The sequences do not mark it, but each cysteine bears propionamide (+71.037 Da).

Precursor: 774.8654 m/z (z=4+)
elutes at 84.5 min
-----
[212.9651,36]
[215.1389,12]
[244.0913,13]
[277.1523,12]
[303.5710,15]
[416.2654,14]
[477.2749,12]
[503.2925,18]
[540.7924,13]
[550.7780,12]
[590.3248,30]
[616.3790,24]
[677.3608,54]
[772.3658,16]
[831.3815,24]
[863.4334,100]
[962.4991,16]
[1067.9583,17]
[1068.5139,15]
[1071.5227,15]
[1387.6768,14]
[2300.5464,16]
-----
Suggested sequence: VNTLSQELHSEFM(+15.99)EVMNEVWSSSQIR
Certainty: 0.65
Other candidates: VNTLSQELHSEFMEVM(+15.99)NEVWSSSQIR (0.25)
Too few site-determining ions to place the modification firmly.
Precursor neutral mass: 3095.432 Da
Interpreted peaks (first sequence): {"215.14": "int TL", "244.09": "int NE", "416.27": "y3+", "503.29": "y4+", "590.32": "y5+", "677.36": "y6+", "831.38": "b14++", "863.43": "y7+", "962.50": "y8+", "1067.96": "b18++"}

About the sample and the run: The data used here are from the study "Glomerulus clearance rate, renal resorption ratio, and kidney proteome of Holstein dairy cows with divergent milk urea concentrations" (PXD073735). Source organism: Bos taurus. The sample: strain: German Holstein; material: kidney cortex and medulla; medium: total mixed ration, 15% crude protein. Peptides were generated by digestion with trypsin. Mass spectrometer used: Q Exactive HF.